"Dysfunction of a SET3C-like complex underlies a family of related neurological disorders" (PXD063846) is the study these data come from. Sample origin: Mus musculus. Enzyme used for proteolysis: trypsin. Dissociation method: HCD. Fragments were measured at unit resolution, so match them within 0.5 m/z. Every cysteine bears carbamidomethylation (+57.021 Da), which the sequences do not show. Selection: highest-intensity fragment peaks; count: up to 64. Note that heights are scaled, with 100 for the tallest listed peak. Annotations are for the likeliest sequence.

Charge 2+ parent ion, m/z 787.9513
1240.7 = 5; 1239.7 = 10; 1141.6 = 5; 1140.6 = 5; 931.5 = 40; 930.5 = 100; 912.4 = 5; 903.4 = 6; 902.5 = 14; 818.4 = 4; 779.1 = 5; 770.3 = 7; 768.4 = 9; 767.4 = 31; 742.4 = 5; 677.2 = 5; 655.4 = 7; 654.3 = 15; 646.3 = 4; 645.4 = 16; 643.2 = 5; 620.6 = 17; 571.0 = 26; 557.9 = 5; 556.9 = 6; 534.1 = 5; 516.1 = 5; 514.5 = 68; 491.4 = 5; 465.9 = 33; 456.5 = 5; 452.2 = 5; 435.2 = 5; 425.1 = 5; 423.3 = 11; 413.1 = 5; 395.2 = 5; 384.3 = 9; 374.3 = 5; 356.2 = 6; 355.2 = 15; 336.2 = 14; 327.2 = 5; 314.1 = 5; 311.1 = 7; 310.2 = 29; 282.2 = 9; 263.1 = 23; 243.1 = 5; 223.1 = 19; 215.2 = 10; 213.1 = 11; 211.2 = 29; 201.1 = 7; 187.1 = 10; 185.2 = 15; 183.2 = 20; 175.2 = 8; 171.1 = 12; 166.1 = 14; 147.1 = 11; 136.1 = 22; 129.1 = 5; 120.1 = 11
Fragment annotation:
y1 166.1
y2 223.1
y3 336.2
y6 645.4
b3 355.2
b4 452.2
b6 654.3
b7 767.4
b7++ 384.3
b8 930.5
b8++ 465.9
b9++ 514.5
b10 1140.6
b10++ 571.0
b11 1239.7
b11++ 620.6
b8-H2O 912.4
a1 129.1
a3 327.2
a8 902.5
p-H2O++ 779.1
immonium F 120.1
immonium Y 136.1
y6 M+1 646.3
b6 M+1 655.4
b7 M+1 768.4
b8 M+1 931.5
b10 M+1 1141.6
b11 M+1 1240.7
Top hit: RVVPSDLYPLVLGF
Estimated confidence: 99%
Elemental formula: C76H119N17O19
Precursor error: +0.8 ppm
Intensity explained: 63%
Backbone bonds with an ion: 10 of 13
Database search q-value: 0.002
Source protein: EG331392 protein (Gm5124, B2RQA0)
Residues: 8-21
Species: Mus musculus
Cleavage: one end was not made by the enzyme